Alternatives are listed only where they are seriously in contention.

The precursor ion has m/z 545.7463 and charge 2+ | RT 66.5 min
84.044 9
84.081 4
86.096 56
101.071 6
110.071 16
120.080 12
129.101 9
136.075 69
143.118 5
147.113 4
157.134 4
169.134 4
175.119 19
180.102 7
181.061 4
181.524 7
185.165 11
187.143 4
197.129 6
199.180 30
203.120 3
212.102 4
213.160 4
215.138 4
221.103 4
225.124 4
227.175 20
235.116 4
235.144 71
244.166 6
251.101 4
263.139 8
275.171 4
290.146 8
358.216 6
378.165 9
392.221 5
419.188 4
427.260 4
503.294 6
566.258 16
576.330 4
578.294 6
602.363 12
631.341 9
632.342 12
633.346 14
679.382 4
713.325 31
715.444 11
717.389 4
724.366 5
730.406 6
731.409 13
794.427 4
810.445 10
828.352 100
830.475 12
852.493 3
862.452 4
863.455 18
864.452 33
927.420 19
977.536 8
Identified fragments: y1 (175.119); y2 (290.146); y3 (419.188); y4 (566.258); y5 (713.325); y6 (828.352); y7 (927.420); b2 (263.139); b3 (378.165); a2 (235.144); immonium E-H2O (84.044); immonium F (120.080); immonium Y (136.075)
Proposed peptide: YVDFFEDR [0.99]
Mods: none; Formula: C51H67N11O16; Matched intensity: 45%; Cleavages seen: 7 of 7; Protein match: non-specific serine/threonine protein kinase (TGME49_235750, A0A125YXB2); Residues: 97-104; Residues whose order the peaks leave open: none

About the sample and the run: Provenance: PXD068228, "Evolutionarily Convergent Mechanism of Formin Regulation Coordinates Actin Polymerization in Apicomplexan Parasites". The analysed material came from Toxoplasma gondii ME49. Sample details: strain: ME49; extract: in-gel tryptic digest. Digest: trypsin. Data acquired on Orbitrap Eclipse.